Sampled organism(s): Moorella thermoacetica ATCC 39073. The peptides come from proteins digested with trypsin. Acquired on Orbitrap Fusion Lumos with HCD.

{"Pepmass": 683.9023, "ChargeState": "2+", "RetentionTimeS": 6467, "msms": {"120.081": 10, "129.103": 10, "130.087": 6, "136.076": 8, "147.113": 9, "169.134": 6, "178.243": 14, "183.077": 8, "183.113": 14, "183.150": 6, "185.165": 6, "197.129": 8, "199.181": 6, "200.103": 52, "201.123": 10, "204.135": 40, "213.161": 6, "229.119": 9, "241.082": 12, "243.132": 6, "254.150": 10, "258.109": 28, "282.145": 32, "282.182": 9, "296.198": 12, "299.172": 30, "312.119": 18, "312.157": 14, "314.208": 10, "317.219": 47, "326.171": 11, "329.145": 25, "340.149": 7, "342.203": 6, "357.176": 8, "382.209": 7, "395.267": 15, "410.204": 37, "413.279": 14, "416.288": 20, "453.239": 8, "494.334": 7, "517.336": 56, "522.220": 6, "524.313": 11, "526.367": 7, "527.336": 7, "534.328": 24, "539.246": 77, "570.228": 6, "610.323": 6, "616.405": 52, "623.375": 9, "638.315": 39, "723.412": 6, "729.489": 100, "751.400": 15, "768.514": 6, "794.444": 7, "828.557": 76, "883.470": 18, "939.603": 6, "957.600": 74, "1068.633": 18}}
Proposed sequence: (pyro)-QVAQEVLVTVLGK
How sure: secure, 99%
Monoisotopic mass: 1365.7868 Da
Precursor error: +2.4 ppm
Matched intensity: 80%
Bonds covered: 10 of 12
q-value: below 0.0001
Precursor neutral mass: 1365.790 Da
Stretches of unproven order: Q1-A3
Peak identities: 129.10 is y1-H2O, 130.09 is y1-NH3, 147.11 is y1, 183.11 is a2, 185.17 is internal-VL-CO, 200.10 is internal-AQ, 201.12 is internal-VT, 204.14 is y2, 213.16 is internal-VL, 229.12 is internal-EV, 254.15 is a3, 258.11 is internal-QE, 282.15 is b3, 296.20 is internal-LVT-H2O, 299.17 is internal-VAQ, 314.21 is internal-LVT, 317.22 is y3, 329.15 is internal-AQE, 342.20 is internal-EVL, 357.18 is internal-QEV, 382.21 is a4, 410.20 is b4, 413.28 is internal-VLVT, 416.29 is y4, 517.34 is y5, 522.22 is b5-NH3, 534.33 is y10-H2O 2+, 539.25 is b5, 610.32 is a6, 616.41 is y6, 638.32 is b6, 729.49 is y7, 751.40 is b7, 828.56 is y8, 957.60 is y9, 1068.63 is y10-NH3